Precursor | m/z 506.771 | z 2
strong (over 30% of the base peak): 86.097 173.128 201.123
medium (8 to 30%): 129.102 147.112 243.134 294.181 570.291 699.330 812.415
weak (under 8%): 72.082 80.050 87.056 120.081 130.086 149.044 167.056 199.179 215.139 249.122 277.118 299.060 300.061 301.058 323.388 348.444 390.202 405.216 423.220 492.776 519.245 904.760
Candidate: SLLEFEFK
Chance of being right: 99%
Formula: C49H73N9O14; Calculated mass: 1011.5277 Da; Matched intensity: 90%; Protein match: Putative hydroxymethylglutaryl-CoA synthase (hcs, A0A060HLX3); Protein positions: 364-371; Protein's organism: Nitrososphaera viennensis; Precursor neutral mass: 1011.527 Da; Residues the ladder does not order: S1-L2
Ions assigned: 147.112 is y1 | 294.181 is y2 | 423.220 is y3 | 570.291 is y4 | 699.330 is y5 | 812.415 is y6 | 201.123 is b2 | 129.102 is y1-H2O | 130.086 is y1-NH3 | 405.216 is y3-H2O | 173.128 is a2 | 215.139 is internal-LE-CO | 243.134 is internal-LE | 249.122 is internal-EF-CO | 277.118 is internal-EF | 390.202 is internal-LEF | 519.245 is internal-LEFE | 86.097 is imm(L/I) | 120.081 is imm(F)

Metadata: Species: Nitrososphaera viennensis EN76. Biomass filtered, bead-beating lysis, TRIzol protein extraction, methanol/acetone wash, in-solution Lys-C/trypsin digestion, desalting; 0.5 µg peptides on EASY-Spray C18, label-free DDA HCD on Q Exactive Plus. The sample: strain: EN76; material: cells; treatment: copper limitation (TETA chelator); time: 13 days; extract: TRIzol protein extract. Cleaved with trypsin. Which instrument? Q Exactive Plus. Fragment peaks have been charge-reduced to 1+ wherever their charge could be determined.